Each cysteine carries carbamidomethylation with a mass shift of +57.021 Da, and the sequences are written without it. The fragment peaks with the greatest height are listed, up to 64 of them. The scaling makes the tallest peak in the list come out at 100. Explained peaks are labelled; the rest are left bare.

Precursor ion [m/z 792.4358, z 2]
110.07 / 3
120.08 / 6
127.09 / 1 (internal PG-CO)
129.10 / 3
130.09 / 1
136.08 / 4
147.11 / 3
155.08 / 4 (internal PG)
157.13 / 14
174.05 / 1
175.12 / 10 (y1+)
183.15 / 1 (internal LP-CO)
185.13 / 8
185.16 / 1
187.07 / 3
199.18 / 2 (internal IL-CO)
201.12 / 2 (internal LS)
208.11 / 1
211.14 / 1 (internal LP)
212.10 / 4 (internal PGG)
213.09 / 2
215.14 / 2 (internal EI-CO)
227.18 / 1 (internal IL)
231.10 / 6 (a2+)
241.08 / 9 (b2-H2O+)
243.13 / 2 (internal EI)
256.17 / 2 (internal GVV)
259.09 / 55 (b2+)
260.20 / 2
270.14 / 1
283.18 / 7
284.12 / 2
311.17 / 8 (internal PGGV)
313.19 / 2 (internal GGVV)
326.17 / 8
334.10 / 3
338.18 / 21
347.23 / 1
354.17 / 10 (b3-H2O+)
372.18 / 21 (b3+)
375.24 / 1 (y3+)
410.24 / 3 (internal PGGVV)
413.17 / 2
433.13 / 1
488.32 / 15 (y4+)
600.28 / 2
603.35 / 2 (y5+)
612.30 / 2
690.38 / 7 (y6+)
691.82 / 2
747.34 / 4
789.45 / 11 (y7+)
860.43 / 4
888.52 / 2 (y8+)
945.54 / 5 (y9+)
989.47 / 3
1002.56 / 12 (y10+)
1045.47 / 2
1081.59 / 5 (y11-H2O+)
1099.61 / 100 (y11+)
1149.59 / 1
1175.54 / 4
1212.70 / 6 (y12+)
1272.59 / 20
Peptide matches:
1. EEILPGGVVSDLSIR (prob. 99%)
Mods: none
Backbone bonds with an ion: 12 of 14
Measured neutral mass: 1582.857 Da
Residues the ladder does not order: S13-I14

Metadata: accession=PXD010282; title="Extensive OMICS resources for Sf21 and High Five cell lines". Species listed for the study: Spodoptera frugiperda and Trichoplusia ni. Experimental condition: strain: Sf21; material: cells; extract: tryptic peptides, high pH reversed-phase prefractionated; method: MaxQuant Andromeda peak list, HCD FTMS. The sample was digested using trypsin. Note that fragments of known charge are reported as if singly charged.